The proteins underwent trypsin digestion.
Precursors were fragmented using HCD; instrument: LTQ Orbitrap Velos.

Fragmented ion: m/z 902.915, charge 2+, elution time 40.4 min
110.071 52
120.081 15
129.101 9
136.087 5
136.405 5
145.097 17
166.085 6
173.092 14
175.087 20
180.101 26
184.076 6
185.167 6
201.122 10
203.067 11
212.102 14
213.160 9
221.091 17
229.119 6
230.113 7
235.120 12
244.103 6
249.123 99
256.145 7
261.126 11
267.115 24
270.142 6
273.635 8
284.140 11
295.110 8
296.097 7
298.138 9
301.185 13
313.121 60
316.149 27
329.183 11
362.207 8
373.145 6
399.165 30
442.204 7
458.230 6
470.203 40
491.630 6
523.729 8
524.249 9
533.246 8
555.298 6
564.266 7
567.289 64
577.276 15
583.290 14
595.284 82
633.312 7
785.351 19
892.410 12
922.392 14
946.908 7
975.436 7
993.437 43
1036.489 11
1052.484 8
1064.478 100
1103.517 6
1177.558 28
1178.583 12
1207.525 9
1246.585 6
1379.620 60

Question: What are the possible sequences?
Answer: ATGVEHPWDAISDLM(ox)F
Posterior probability: 0.99
Other possibilities: none found

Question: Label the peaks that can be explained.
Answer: 166.085 (y1); 313.121 (y2); 173.092 (b2); 230.113 (b3); 329.183 (b4); 458.230 (b5); 595.284 (b6); 993.437 (b9); 1064.478 (b10); 1177.558 (b11); 1379.620 (b13); 249.123 (y2-CH4SO); 295.110 (y2-H2O); 362.207 (y3-CH4SO); 564.266 (y5-CH4SO); 212.102 (b3-H2O); 577.276 (b6-H2O); 975.436 (b9-H2O); 523.729 (b10-H2O²⁺); 1246.585 (b12-H2O); 145.097 (a2); 301.185 (a4); 567.289 (a6); 1036.489 (a10); 201.122 (int(IS)); 203.067 (int(SD)); 229.119 (int(VE)); 235.120 (int(HP)); 256.145 (int(PW-CO)); 261.126 (int(LM(ox))); 284.140 (int(PW)); 298.138 (int(ISD-H2O)); 316.149 (int(ISD)); 399.165 (int(PWD)); 470.203 (int(PWDA)); 583.290 (int(PWDAI)); 110.071 (imm. H); 120.081 (imm. F)

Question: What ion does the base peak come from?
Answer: What appears at m/z 1064.478 is b10, namely the first 10 residues (ATGVEHPWDA), charge 1+.